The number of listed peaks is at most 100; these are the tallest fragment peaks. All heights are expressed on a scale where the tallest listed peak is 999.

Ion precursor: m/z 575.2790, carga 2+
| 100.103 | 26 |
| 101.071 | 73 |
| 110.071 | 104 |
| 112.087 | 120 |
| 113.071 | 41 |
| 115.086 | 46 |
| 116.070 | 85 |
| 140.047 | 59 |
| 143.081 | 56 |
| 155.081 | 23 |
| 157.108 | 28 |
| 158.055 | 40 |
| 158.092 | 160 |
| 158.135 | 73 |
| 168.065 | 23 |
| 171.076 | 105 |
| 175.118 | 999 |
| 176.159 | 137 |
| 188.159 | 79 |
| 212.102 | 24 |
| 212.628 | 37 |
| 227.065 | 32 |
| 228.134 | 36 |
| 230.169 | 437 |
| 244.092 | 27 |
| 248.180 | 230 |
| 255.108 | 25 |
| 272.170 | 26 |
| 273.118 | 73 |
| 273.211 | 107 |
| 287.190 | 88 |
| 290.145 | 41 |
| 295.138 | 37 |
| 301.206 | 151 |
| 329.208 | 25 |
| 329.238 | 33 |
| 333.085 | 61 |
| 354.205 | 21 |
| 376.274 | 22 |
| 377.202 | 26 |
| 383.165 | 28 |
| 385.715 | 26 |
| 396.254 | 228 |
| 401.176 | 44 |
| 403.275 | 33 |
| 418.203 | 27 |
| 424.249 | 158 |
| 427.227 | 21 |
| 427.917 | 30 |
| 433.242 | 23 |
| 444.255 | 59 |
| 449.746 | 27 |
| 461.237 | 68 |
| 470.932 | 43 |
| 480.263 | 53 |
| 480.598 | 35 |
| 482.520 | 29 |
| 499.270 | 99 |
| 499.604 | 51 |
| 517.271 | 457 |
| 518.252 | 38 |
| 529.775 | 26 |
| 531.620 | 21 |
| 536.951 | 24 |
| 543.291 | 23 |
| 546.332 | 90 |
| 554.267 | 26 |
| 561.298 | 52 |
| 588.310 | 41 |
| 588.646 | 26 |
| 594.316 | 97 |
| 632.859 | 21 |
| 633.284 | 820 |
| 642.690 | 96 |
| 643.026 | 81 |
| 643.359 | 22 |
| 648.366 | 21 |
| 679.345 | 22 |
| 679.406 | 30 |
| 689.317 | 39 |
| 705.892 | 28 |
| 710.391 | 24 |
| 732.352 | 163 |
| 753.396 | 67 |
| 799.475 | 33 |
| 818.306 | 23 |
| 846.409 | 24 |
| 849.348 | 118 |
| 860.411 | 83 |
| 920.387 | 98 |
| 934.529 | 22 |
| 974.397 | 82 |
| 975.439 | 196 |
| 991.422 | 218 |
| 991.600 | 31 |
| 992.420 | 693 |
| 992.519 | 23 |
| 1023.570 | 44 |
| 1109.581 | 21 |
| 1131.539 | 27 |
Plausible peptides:
1) [TMT6plex]-AC[Carbamidomethyl]GDVQDR	confident
Explained intensity: 49% | Bond coverage: 7 of 7 | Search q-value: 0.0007 | From protein: DNA damage-binding protein 1 (NEMVEDRAFT_v1g241997, A7S0J1) | Location: 102-109 | Stretches of unproven order: none
Peak annotations: 175.118 -> y1, 290.145 -> y2, 418.203 -> y3, 517.271 -> y4, 689.317 -> y6, 849.348 -> y7, 301.206 -> b1, 461.237 -> b2, 518.252 -> b3, 633.284 -> b4, 732.352 -> b5, 860.411 -> b6, 975.439 -> b7, 157.108 -> y1-H2O, 158.092 -> y1-NH3, 273.118 -> y2-NH3, 401.176 -> y3-NH3, 273.211 -> a1, 433.242 -> a2, 228.134 -> int VQ, 244.092 -> int QD, 333.085 -> int C[Carbamidomethyl]GD, 101.071 -> imm(Q), 112.087 -> imm(R-NH3), 230.169 -> whole tag

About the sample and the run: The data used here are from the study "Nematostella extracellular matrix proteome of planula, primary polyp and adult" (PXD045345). organism=Nematostella vectensis. The sample: material: decellularized mesoglea (extracellular matrix). Proteins were digested with trypsin. Source instrument: Q Exactive.